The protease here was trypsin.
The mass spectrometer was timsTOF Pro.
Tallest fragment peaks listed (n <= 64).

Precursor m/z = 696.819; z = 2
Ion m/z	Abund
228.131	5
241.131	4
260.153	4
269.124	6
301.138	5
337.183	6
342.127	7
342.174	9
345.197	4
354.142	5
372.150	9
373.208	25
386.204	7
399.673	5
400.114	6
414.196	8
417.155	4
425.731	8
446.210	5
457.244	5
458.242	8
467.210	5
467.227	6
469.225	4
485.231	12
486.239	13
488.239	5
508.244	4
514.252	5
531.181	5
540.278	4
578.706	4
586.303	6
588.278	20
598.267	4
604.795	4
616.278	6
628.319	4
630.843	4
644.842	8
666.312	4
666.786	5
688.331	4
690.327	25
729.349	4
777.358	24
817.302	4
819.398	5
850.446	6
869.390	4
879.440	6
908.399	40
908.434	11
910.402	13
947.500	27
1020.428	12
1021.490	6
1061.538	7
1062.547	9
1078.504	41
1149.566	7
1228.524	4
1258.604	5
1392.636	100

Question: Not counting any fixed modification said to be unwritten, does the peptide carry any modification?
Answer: Yes. To report: deamidation on N2.

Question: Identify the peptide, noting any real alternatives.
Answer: AN(+0.98)GAGIMSTTDPEK (confidence 95%)

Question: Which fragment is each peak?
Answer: 1392.636: prec+, 1078.504: y10+, 908.399: y8+, 373.208: y3+, 690.327: y6+, 777.358: y7+, 588.278: a7+, 485.231: b6+, 1020.428: b11+, 372.150: b5+, 1149.566: y11+, 342.127: DPE internal, 467.227: b6-H2O+, 1021.490: y9+, 616.278: b7+, 354.142: b5-H2O+, 488.239: y4+, 598.267: b7-H2O+, 1228.524: b13-H2O+

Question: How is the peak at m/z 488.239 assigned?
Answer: m/z 488.239 = y4+; the last 4 residues (DPEK), charge 1+.

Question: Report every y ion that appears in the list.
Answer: y3, y4, y6, y7, y8, y9, y10 and y11.

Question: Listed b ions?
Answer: b5, b6, b7 and b11.